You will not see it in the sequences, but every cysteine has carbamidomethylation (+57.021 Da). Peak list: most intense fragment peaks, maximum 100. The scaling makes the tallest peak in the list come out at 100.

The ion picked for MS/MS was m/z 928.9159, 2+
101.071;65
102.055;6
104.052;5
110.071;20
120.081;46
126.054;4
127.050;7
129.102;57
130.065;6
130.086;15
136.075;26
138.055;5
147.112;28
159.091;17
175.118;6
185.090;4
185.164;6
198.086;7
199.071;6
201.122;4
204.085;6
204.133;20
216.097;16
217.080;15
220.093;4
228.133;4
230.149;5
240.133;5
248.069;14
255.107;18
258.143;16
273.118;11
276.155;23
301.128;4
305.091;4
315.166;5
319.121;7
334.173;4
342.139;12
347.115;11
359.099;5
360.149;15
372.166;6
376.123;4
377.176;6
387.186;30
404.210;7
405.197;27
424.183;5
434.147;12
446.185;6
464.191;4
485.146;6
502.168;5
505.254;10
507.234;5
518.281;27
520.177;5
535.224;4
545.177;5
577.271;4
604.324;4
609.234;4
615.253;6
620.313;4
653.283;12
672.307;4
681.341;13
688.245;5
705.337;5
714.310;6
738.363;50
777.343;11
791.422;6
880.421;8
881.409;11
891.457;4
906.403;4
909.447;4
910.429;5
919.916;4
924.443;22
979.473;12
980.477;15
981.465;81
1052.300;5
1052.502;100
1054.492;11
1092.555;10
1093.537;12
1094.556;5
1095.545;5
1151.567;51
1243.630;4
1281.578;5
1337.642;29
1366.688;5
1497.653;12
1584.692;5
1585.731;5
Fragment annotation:
147.112 y1+
276.155 y2+
405.197 y3+
518.281 y4+
681.341 y5+
738.363 y6+
924.443 y7+
981.465 y8+
1052.502 y9+
1151.567 y10+
1337.642 y11+
1584.692 y13+
273.118 b3+
360.149 b4+
520.177 b5+
129.102 y1-H2O+
130.086 y1-NH3+
258.143 y2-H2O+
387.186 y3-H2O+
127.050 b2-H2O+
255.107 b3-H2O+
342.139 b4-H2O+
502.168 b5-H2O+
688.245 b6-H2O+
919.916 prec-H2O++
198.086 internal SQ-H2O
216.097 internal SQ
228.133 internal VAG
248.069 internal SC
301.128 internal GWG
319.121 internal CW-CO
334.173 internal GYI
347.115 internal CW
372.166 internal AGWG
434.147 internal SCW
446.185 internal CWV
464.191 internal GWGY
101.071 Q immonium
102.055 E immonium
136.075 Y immonium
159.091 W immonium
Candidate: GSQSCWVAGWGYIEEK - 99%
Modifications: only the fixed ones
Error: -1.4 ppm
Measured neutral mass: 1855.817 Da

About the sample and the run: The sample was sourced from Homo sapiens. The sample: material: ejaculated spermatozoa. The proteins were cleaved with trypsin. Fragmented by HCD.